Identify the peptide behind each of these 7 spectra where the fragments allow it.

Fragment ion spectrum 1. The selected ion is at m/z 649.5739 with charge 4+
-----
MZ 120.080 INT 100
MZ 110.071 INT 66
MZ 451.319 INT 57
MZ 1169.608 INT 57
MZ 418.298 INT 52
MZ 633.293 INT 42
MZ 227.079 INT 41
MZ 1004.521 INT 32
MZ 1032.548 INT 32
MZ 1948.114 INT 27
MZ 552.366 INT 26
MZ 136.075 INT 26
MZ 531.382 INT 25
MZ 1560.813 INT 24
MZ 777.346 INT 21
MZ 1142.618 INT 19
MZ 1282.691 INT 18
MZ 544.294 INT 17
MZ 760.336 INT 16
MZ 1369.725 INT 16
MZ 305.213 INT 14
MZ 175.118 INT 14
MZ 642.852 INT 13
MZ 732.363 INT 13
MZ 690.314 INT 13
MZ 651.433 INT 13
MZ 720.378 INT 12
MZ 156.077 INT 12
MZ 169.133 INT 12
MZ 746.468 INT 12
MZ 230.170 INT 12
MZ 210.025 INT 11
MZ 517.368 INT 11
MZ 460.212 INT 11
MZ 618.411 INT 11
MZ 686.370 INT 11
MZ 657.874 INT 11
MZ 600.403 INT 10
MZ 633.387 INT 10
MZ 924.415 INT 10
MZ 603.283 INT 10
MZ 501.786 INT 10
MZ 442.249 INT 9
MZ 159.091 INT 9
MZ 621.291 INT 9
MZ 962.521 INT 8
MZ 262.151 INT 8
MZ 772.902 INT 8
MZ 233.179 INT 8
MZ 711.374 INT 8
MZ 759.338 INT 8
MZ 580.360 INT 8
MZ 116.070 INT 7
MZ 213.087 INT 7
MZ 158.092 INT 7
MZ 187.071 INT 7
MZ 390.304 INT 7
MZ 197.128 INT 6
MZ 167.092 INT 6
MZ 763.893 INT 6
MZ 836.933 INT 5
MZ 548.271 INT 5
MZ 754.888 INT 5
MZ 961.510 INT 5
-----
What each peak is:
  175.118 y1 +R
  262.151 y2 +S
  621.291 y6
  690.314 y7 +S[Dehydrated]
  777.346 y8 +S
  924.415 y9 +F
  418.298 b1 +[TMTpro]-L
  531.382 b2 +L
  961.510 b6
  1032.548 b7 +A
  1169.608 b8 +H
  1282.691 b9 +L
  1369.725 b10 +S
  158.092 y1-NH3
  460.212 y4-NH3
  603.283 y6-H2O
  759.338 y8-H2O
  390.304 a1
  187.071 internal EG
  110.071 immonium H
  120.080 immonium F
  305.213 cleaved tag
Matches:
1. [TMTpro]-LLEGEDAHLSSSQFSS[Dehydrated]GSQSSR, probability 65%
2. [TMTpro]-LLEGEDAHLSSSQFSSGS[Dehydrated]QSSR, probability 20%
3. other, probability 15%
These differ only in where the modification sits.
Precursor neutral mass: 2594.266 Da

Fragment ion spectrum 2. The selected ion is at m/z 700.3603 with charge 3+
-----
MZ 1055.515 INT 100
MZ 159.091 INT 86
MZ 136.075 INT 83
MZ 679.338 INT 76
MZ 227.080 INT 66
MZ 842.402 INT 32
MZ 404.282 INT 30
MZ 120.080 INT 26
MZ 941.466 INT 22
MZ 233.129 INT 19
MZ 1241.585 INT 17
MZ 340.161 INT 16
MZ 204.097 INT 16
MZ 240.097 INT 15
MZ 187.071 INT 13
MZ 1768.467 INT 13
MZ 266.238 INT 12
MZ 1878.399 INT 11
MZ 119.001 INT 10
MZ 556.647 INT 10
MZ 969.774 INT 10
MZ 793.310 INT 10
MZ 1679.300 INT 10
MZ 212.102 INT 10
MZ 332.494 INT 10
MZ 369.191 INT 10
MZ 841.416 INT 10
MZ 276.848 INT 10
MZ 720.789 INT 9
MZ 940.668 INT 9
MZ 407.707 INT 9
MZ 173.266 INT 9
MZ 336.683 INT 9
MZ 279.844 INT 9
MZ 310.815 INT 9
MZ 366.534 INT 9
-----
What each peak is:
  204.097 y2 +AN
  404.282 b1 +[TMTpro]-V
  679.338 b3 +C[Carbamidomethyl]N[Deamidated]
  842.402 b4 +Y
  941.466 b5 +V
  1055.515 b6 +N
  1241.585 b7 +W
  187.071 y2-NH3
  136.075 immonium Y
  159.091 immonium W
Matches:
1. [TMTpro]-VC[Carbamidomethyl]N[Deamidated]YVNWIQQTIAAN, probability 99%
Calculated mass: 2098.0478 Da; Precursor error: +5.4 ppm; Precursor neutral mass: 2098.059 Da

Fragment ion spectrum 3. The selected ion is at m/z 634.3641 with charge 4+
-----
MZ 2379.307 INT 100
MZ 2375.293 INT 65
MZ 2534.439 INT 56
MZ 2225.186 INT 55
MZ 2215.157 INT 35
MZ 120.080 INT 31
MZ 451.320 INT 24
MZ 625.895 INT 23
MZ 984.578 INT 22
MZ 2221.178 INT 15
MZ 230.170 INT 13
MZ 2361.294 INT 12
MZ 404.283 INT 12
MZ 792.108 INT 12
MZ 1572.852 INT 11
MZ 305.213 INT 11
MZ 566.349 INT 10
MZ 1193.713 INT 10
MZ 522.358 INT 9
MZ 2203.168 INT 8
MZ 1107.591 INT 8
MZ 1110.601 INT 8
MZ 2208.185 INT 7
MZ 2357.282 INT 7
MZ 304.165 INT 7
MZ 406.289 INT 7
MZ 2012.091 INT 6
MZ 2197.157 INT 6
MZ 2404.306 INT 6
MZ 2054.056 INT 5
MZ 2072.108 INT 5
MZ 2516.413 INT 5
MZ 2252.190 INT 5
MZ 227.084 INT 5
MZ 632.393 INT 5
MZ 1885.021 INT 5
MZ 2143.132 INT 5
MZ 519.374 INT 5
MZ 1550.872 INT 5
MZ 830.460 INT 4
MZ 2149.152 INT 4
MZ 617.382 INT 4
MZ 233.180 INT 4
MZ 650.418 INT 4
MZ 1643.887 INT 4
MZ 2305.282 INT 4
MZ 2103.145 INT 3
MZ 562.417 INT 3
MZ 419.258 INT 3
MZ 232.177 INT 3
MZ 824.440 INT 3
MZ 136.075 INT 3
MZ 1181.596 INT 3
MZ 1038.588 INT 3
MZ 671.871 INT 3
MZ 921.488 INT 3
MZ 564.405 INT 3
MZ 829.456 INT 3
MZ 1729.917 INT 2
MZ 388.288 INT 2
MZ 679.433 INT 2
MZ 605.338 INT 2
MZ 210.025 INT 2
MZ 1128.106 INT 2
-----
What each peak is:
  451.320 y1 +K[TMTpro]
  522.358 y2 +A
  650.418 y3 +Q
  419.258 b1 +[TMTpro]-N
  1193.713 b5
  1572.852 b8 +LED[Cation:Na]
  1643.887 b9 +A
  1885.021 b11 +LQ
  2534.439 precursor
  305.213 cleaved tag
Matches:
1. [TMTpro]-NK[TMTpro]LNDLEDALQQAK[TMTpro] plus a sodium ion in place of a proton (+21.982 Da), site not determined, probability 40%
2. other, probability 60%
Precursor neutral mass: 2533.427 Da

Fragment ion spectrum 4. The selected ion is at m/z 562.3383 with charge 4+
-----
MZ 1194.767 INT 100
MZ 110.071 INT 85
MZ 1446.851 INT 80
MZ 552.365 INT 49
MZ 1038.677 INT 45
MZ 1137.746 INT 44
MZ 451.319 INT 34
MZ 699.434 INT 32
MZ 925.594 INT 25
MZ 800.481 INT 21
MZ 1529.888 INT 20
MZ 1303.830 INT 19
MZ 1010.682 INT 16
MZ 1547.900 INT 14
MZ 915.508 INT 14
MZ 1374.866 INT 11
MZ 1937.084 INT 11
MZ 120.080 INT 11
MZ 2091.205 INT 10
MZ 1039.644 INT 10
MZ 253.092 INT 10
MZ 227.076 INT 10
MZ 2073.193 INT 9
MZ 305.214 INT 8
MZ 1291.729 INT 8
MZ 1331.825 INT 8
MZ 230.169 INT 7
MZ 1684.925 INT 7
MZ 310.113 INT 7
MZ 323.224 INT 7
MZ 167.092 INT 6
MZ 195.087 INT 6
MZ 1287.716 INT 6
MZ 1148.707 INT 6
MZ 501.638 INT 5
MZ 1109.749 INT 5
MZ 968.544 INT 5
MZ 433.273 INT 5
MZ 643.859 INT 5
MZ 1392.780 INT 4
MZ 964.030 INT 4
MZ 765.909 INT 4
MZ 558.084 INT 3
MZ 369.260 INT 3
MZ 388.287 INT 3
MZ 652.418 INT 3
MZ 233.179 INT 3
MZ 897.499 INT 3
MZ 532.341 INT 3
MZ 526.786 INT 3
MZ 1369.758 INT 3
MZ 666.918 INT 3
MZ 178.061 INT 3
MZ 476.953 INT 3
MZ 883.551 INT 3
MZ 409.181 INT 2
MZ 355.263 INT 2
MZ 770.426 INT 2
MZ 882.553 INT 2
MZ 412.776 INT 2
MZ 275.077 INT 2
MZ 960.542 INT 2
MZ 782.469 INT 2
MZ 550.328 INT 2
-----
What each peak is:
  451.319 y1 +K[TMTpro]
  552.365 y2 +T
  699.434 y3 +F
  800.481 y4 +T
  915.508 y5 +D
  526.786 y6 2+ +H
  369.260 b1 2+ +[TMTpro]-K[TMTpro]
  412.776 b2 2+ +S
  925.594 b3 +T
  1038.677 b4 +L
  1137.746 b5 +V
  1194.767 b6 +G
  1331.825 b7 +H
  1446.851 b8 +D
  1547.900 b9 +T
  782.469 y4-H2O
  897.499 y5-H2O
  1529.888 b9-H2O
  1010.682 a4
  1109.749 a5
  1303.830 a7
  558.084 precursor-NH3 4+
  167.092 internal GH-CO
  195.087 internal GH
  253.092 internal HD
  310.113 internal GHD
  409.181 internal VGHD
  110.071 immonium H
  120.080 immonium F
  305.214 cleaved tag
Matches:
1. [TMTpro]-K[TMTpro]STLVGHDTFTK[TMTpro], probability 99%
Calculated mass: 2245.3252 Da; Precursor error: -0.5 ppm; Precursor neutral mass: 2245.324 Da

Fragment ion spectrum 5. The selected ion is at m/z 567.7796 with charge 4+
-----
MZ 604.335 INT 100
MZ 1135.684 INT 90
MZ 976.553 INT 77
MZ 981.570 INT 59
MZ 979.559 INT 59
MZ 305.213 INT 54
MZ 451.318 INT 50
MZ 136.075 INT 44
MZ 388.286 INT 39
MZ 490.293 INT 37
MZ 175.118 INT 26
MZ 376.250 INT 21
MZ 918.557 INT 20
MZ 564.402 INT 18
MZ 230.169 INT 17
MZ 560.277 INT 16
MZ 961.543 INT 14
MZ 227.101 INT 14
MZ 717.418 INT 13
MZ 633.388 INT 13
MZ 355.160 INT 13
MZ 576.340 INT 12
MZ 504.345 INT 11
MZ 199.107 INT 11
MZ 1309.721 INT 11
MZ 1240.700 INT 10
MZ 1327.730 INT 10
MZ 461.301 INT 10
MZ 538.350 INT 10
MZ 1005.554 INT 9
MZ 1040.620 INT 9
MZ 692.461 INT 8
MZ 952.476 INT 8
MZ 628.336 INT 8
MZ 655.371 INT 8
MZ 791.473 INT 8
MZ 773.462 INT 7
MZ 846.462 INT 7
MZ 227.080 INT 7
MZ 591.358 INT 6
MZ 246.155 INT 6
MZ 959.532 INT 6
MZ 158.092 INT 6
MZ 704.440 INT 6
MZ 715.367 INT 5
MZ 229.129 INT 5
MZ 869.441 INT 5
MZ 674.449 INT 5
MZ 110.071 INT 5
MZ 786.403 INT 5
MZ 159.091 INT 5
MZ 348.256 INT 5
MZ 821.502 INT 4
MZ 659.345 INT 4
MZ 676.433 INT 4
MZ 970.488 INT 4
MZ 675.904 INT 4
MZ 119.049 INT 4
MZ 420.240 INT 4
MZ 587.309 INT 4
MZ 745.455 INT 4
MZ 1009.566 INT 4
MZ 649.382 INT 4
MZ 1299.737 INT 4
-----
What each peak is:
  175.118 y1 +R
  246.155 y2 +A
  560.277 y6
  659.345 y7 +V
  420.240 b1 +[TMTpro]-N[Deamidated]
  628.336 b3 +AH
  715.367 b4 +S
  786.403 b5 +A
  158.092 y1-NH3
  229.129 y2-NH3
  869.441 b6-H2O
  970.488 b7-H2O
  110.071 immonium H
  136.075 immonium Y
  159.091 immonium W
  305.213 cleaved tag
Matches:
1. [TMTpro]-N[Deamidated]AHSATTWSGQYVGGAEAR, probability 75%
2. other, probability 25%
Precursor neutral mass: 2267.089 Da

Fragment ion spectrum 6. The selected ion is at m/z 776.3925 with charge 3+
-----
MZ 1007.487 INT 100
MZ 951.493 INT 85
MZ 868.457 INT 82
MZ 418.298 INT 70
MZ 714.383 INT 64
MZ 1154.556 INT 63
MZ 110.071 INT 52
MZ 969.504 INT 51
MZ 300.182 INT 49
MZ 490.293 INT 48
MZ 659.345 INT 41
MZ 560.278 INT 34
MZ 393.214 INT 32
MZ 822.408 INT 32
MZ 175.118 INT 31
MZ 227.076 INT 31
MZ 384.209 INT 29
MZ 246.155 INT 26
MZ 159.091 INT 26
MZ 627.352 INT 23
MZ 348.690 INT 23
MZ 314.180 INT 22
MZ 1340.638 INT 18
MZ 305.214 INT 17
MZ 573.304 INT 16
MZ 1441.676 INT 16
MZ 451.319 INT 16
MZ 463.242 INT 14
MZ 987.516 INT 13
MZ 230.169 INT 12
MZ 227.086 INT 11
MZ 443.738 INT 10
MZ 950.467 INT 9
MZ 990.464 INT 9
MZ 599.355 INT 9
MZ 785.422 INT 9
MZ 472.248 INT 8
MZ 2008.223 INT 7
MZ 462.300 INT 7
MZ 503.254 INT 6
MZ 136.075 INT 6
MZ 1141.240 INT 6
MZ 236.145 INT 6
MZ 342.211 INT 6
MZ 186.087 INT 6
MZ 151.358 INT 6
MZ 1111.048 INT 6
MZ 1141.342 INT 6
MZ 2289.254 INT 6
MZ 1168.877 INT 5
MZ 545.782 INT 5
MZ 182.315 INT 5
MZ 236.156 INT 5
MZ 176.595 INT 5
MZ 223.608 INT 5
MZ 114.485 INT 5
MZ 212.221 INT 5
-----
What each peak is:
  175.118 y1 +R
  246.155 y2 +A
  503.254 y5 +GAE
  560.278 y6 +G
  659.345 y7 +V
  822.408 y8 +Y
  950.467 y9 +Q
  1007.487 y10 +G
  1154.556 y11 +F
  1340.638 y12 +W
  1441.676 y13 +T
  490.293 b2 +[TMTpro]-NA
  627.352 b3 +H
  314.180 b3 2+
  714.383 b4 +S
  785.422 b5 +A
  393.214 b5 2+
  443.738 b6 2+ +T
  987.516 b7 +T
  990.464 y10-NH3
  348.690 b4-H2O 2+
  384.209 b5-H2O 2+
  868.457 b6-H2O
  969.504 b7-H2O
  462.300 a2
  599.355 a3
  186.087 internal GQ
  110.071 immonium H
  136.075 immonium Y
  159.091 immonium W
  305.214 cleaved tag
Matches:
1. [TMTpro]-NAHSATTWFGQYVGGAEAR, probability 75%
2. other, probability 25%
Precursor neutral mass: 2326.156 Da

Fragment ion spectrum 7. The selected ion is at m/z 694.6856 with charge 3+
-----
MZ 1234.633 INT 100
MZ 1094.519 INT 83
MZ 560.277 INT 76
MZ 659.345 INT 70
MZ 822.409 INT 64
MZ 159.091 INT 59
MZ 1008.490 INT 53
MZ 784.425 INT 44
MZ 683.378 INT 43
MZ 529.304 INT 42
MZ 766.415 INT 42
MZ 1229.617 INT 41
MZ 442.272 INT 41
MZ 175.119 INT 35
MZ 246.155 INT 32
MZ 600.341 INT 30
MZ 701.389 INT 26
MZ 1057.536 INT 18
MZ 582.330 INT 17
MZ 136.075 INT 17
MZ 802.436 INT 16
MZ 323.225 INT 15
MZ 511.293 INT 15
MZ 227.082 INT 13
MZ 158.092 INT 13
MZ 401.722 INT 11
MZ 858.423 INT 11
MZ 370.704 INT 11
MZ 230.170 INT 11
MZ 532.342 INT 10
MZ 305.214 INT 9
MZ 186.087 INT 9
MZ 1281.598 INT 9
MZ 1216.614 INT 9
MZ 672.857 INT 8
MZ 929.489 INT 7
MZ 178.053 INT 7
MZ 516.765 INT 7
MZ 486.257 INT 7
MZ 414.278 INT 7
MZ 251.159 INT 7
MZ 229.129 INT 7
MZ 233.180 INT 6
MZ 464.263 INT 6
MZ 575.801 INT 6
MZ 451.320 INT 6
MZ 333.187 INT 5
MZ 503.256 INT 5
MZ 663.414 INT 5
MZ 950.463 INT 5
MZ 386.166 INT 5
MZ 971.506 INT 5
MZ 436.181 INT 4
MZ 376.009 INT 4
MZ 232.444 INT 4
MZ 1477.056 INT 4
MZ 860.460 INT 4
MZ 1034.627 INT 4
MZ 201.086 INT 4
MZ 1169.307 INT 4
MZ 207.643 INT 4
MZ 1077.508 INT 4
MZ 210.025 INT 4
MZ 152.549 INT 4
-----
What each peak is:
  175.119 y1 +R
  246.155 y2 +A
  503.256 y5 +GAE
  560.277 y6 +G
  659.345 y7 +V
  822.409 y8 +Y
  950.463 y9 +Q
  1094.519 y11 +SG
  442.272 b1 +[TMTpro]-H
  529.304 b2 +S
  600.341 b3 +A
  701.389 b4 +T
  802.436 b5 +T
  401.722 b5 2+
  158.092 y1-NH3
  229.129 y2-NH3
  511.293 b2-H2O
  582.330 b3-H2O
  683.378 b4-H2O
  784.425 b5-H2O
  1057.536 b7-H2O
  414.278 a1
  186.087 internal GQ
  201.086 internal AE
  436.181 internal SGQY
  136.075 immonium Y
  159.091 immonium W
  305.214 cleaved tag
Matches:
1. [TMTpro]-HSATTWSGQYVGGAEAR, probability 99%
Calculated mass: 2081.0251 Da; Precursor error: +4.7 ppm; Precursor neutral mass: 2081.035 Da

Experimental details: The sample originates from Rattus norvegicus. Photo-proximity labeling with antibody-conjugated flavin photocatalysts was used in live primary rat neurons to biotinylate and recover proteins near the GluA1 subunit of AMPA receptors. Enriched proteins were quantified by TMT multiplexed proteomics to find interactors, leading to a calcium sensor involved in homeostatic plasticity. The peptides come from proteins digested with trypsin. The instrument in this experiment was Orbitrap Exploris 480. The software merged each recognised isotope cluster into one peak at charge 1.